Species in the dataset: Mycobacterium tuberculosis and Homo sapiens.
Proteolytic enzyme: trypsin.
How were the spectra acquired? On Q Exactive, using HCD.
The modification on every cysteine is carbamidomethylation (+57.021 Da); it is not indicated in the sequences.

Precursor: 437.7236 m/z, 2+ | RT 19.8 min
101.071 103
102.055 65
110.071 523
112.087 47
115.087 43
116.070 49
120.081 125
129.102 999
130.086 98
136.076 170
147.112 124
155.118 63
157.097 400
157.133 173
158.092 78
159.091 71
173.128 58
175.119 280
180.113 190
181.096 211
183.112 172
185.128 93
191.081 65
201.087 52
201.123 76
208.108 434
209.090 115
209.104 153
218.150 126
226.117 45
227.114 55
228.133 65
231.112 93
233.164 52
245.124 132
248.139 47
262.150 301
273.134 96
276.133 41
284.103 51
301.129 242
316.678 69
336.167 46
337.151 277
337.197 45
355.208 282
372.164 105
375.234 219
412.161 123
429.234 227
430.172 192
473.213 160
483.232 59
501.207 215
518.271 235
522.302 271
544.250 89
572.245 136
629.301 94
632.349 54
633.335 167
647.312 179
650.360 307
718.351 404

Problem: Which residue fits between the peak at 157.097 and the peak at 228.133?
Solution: Gap of 71.036 observed, consistent with residue mass 71.037 for alanine (A).

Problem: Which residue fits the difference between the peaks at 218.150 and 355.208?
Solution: Gap of 137.058 observed, consistent with residue mass 137.059 for histidine (H).

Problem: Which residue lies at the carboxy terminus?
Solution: K, that is, lysine.

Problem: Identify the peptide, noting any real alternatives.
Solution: [Carbamyl]-LAEYHAK (prob. 0.90)

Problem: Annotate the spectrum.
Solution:
147.112,y1
218.150,y2
355.208,y3
518.271,y4
647.312,y5
718.351,y6
157.097,b1
228.133,b2
130.086,y1-17
201.123,y2-17
337.197,y3-18
629.301,y5-18
129.102,a1
372.164,int(YHA)
412.161,int(EYH-18)
430.172,int(EYH)
501.207,int(AEYH)
102.055,Imm-E
110.071,Imm-H
136.076,Imm-Y

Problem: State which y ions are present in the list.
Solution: y1, y2, y3, y4, y5 and y6.

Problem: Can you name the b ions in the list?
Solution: b1 and b2.